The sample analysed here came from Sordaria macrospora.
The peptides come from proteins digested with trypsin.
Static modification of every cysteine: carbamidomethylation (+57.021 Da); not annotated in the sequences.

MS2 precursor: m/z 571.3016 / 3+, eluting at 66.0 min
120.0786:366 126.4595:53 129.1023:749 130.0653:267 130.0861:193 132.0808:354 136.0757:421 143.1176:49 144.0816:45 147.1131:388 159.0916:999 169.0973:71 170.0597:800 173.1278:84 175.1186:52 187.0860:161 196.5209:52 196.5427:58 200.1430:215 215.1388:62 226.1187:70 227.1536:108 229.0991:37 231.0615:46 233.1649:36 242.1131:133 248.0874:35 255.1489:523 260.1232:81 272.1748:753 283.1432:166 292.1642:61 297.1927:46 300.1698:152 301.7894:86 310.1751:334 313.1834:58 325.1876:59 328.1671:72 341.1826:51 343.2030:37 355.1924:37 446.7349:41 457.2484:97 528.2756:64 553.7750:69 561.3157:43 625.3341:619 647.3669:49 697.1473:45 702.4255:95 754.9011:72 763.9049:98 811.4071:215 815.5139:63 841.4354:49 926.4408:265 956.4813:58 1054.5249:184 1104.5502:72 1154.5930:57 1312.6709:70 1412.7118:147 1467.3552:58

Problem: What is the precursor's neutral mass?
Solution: By the relation M = (m/z − 1.00728) × 3, M is 1710.883 Da.

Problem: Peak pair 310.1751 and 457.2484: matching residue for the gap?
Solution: Observed 147.0733, residue mass 147.0684, matched to phenylalanine (F).

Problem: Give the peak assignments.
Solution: y1 +K (147.1131) | y2 +Y (310.1751) | y3 +F (457.2484) | y4 +A (528.2756) | y5 +P (625.3341) | y6 +W (811.4071) | y7 +D (926.4408) | y8 +K (1054.5249) | y12 (1412.7118) | b2 +WL (300.1698) | y1-H2O (129.1023) | y1-NH3 (130.0861) | y2-H2O (292.1642) | y13-NH3++ (754.9011) | a2 (272.1748) | int. PA (169.0973) | int. LT (215.1388) | int. TGT-H2O (242.1131) | int. TGT (260.1232) | imm F (120.0786) | imm Y (136.0757) | imm W (159.0916)

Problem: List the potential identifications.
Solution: WLTGTVKDWPAFYK
Confidence: 99%

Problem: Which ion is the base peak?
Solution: Peak at m/z 159.0916, assigned imm W: the immonium ion of tryptophan.